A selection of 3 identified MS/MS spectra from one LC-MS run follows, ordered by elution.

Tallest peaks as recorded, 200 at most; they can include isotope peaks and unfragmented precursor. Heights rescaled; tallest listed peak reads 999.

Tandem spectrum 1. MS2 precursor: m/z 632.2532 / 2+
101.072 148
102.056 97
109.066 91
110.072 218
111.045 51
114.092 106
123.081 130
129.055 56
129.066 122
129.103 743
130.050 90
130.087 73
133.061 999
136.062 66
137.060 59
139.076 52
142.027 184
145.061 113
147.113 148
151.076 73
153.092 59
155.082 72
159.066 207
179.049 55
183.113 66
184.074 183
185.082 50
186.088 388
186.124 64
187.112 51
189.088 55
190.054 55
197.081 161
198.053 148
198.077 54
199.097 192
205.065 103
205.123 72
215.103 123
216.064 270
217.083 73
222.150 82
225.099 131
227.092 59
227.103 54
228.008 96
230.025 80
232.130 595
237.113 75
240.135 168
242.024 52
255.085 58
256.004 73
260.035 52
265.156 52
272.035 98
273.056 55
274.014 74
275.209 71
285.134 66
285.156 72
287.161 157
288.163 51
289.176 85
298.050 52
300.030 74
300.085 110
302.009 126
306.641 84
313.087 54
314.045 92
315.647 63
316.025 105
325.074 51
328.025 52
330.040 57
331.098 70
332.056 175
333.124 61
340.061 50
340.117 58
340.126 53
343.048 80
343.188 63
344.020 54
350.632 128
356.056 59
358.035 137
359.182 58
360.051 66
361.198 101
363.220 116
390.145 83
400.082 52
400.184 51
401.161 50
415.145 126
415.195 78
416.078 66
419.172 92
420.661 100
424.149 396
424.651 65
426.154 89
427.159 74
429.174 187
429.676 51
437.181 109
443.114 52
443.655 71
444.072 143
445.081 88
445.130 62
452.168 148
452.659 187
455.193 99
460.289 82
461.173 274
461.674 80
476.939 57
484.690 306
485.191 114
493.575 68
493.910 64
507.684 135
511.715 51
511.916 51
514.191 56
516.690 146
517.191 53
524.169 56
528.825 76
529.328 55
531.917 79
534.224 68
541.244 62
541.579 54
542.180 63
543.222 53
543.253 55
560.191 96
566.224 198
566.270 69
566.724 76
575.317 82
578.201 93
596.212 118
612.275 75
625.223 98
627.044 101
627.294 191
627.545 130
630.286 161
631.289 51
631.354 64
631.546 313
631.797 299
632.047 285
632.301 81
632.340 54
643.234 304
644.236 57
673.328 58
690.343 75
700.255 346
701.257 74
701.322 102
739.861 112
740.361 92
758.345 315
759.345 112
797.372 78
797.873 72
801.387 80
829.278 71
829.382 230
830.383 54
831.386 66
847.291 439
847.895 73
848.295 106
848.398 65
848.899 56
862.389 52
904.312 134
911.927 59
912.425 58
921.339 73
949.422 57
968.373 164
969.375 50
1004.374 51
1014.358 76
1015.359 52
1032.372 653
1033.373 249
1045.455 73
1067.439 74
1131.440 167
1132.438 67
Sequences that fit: {"HSDSSEGM[Oxidation]GQVN": "near certain"}
Calculated mass: 1262.4833 Da
Intensity explained: 32%
Ions assigned:
mz,ion
133.061,y1+
232.130,y2+
225.099,b2+
340.126,b3+
514.191,b5+
643.234,b6+
700.255,b7+
350.632,b7++
847.291,b8+
424.149,b8++
904.312,b9+
452.659,b9++
1032.372,b10+
516.690,b10++
1131.440,b11+
566.224,b11++
215.103,y2-NH3+
400.184,y4-NH3+
625.223,b6-H2O+
829.278,b8-H2O+
415.145,b8-H2O++
443.655,b9-H2O++
968.373,b10-CH4SO+
1014.358,b10-H2O+
507.684,b10-H2O++
1067.439,b11-CH4SO+
1004.374,a10+
285.156,internal GQV
333.124,internal M[Oxidation]GQ
390.145,internal GM[Oxidation]GQ
101.072,imm. Q
102.056,imm. E
110.072,imm. H
424.651,b8++ isotope
517.191,b10++ isotope
566.724,b11++ isotope
644.236,b6+ isotope
701.257,b7+ isotope
848.295,b8+ isotope
969.375,b10-CH4SO+ isotope
1015.359,b10-H2O+ isotope
1033.373,b10+ isotope
1132.438,b11+ isotope

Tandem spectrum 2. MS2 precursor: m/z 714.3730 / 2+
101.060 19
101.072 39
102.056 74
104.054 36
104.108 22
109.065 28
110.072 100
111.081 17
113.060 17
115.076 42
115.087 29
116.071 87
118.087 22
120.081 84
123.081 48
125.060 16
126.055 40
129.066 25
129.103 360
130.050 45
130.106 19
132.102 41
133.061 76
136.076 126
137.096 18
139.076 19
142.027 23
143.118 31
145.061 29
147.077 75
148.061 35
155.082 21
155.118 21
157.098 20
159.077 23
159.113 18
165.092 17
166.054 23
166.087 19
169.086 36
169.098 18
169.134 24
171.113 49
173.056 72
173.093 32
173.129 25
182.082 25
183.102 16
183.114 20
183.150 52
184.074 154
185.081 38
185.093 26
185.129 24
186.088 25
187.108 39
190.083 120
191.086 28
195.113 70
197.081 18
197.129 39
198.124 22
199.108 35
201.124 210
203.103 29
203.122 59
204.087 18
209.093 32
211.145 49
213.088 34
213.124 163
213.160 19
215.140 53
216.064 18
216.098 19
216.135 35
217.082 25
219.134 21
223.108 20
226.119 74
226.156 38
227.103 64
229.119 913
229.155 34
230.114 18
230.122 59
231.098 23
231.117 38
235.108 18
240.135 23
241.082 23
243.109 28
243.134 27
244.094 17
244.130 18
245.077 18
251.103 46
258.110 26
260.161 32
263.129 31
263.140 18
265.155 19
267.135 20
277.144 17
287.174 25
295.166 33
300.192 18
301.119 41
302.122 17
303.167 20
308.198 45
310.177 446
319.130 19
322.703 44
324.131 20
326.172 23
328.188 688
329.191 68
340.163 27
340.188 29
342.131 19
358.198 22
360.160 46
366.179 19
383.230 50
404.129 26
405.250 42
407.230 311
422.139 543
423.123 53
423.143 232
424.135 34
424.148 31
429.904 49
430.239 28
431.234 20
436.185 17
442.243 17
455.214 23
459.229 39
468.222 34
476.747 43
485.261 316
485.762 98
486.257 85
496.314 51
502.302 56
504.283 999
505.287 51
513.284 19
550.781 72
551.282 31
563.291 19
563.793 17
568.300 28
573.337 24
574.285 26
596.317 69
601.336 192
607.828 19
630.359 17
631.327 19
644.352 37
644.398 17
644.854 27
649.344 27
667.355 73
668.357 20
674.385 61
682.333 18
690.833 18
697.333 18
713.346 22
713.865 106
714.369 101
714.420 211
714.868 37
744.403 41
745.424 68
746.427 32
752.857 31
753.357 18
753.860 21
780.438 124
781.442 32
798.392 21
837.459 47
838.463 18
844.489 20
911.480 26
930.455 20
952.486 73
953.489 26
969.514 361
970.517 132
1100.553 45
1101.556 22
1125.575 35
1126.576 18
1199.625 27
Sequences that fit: {"VEVMPQNQKAIGN": "near certain"}
Calculated mass: 1426.7238 Da
Intensity explained: 38%
Ions assigned:
mz,ion
133.061,y1+
190.083,y2+
303.167,y3+
502.302,y5+
630.359,y6+
744.403,y7+
969.514,y9+
485.261,y9++
1100.553,y10+
550.781,y10++
1199.625,y11+
229.119,b2+
328.188,b3+
459.229,b4+
1125.575,b10+
563.291,b10++
173.056,y2-NH3+
952.486,y9-NH3+
476.747,y9-NH3++
310.177,b3-H2O+
201.124,a2+
300.192,a3+
431.234,a4+
714.369,precursor++
340.163,internal PQN
360.160,internal EVM
442.243,internal NQKA
468.222,internal PQNQ
596.317,internal PQNQK
667.355,internal PQNQKA
101.072,imm. Q
102.056,imm. E
104.054,imm. M
191.086,y2+ isotope
230.122,b2+ isotope
329.191,b3+ isotope
485.762,y9++ isotope
551.282,y10++ isotope
563.793,b10++ isotope
668.357,internal PQNQKA isotope
714.868,precursor++ isotope
953.489,y9-NH3+ isotope
970.517,y9+ isotope
1101.556,y10+ isotope
1126.576,b10+ isotope

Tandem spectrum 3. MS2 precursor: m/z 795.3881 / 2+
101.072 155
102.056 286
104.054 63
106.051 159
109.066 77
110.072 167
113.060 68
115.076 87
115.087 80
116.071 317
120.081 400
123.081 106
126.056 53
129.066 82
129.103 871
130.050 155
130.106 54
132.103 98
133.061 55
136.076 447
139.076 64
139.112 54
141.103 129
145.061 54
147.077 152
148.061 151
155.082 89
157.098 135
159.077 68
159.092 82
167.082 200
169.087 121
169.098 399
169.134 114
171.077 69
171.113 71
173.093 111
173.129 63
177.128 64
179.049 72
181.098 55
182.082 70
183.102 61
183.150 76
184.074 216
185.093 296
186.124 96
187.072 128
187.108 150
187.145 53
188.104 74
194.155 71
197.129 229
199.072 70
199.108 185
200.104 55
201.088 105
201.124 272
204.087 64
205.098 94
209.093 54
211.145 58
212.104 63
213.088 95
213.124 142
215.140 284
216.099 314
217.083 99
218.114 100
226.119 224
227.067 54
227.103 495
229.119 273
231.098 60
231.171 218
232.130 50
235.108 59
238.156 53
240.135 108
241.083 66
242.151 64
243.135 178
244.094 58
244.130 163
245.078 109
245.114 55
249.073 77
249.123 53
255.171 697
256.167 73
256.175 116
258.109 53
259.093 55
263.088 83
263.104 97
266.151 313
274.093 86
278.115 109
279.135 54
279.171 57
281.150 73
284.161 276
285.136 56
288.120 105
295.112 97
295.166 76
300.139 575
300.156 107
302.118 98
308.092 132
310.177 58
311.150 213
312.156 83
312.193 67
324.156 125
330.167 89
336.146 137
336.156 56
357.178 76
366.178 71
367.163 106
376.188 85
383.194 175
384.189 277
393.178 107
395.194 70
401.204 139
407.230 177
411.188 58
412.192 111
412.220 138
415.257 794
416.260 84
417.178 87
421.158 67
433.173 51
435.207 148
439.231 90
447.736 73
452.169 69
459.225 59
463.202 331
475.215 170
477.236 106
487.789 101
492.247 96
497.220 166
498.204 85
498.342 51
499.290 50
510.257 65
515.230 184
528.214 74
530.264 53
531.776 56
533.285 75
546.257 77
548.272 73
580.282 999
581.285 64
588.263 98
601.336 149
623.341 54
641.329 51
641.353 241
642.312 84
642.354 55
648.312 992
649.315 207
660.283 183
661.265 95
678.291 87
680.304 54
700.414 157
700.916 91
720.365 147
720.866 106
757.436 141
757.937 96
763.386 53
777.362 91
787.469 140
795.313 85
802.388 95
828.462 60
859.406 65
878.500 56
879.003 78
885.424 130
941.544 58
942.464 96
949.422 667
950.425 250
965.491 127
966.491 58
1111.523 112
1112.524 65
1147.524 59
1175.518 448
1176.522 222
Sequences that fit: {"FTRGADPGM[Oxidation]PEPSVL": "very likely"}
Calculated mass: 1588.7555 Da
Intensity explained: 26%
Ions assigned:
mz,ion
132.103,y1+
231.171,y2+
415.257,y4+
641.353,y6+
942.464,y9+
249.123,b2+
533.285,b5+
648.312,b6+
802.388,b8+
949.422,b9+
475.215,b9++
1175.518,b11+
588.263,b11++
680.304,b13++
623.341,y6-H2O+
885.424,b9-CH4SO+
515.230,b10-NH3++
1111.523,b11-CH4SO+
1147.524,a11+
763.386,precursor-CH4SO++
244.094,internal GAD
266.151,internal PSV-H2O
284.161,internal PSV
302.118,internal PGM[Oxidation]
324.156,internal PEP
411.188,internal PEPS
510.257,internal PEPSV
528.214,internal PGM[Oxidation]PE
102.056,imm. E
104.054,imm. M
120.081,imm. F
416.260,y4+ isotope
642.354,y6+ isotope
649.315,b6+ isotope
950.425,b9+ isotope
1112.524,b11-CH4SO+ isotope
1176.522,b11+ isotope

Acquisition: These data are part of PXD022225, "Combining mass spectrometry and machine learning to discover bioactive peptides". Source organism: Mus musculus. Heat-stabilized tissue extracted with 0.5% acetic acid or 6 M urea, 10 kDa MWCO filtration, C8 StageTips, no reduction/alkylation; nano-LC C18 160 min gradient on Q Exactive/QE HF, top6 HCD DDA. Sample details: material: brain; strain: C57BL/KS; genotype: Lepr db/+; health: lean control; time: age 15 weeks. Protease digestion: not performed. Method used for fragmentation: HCD.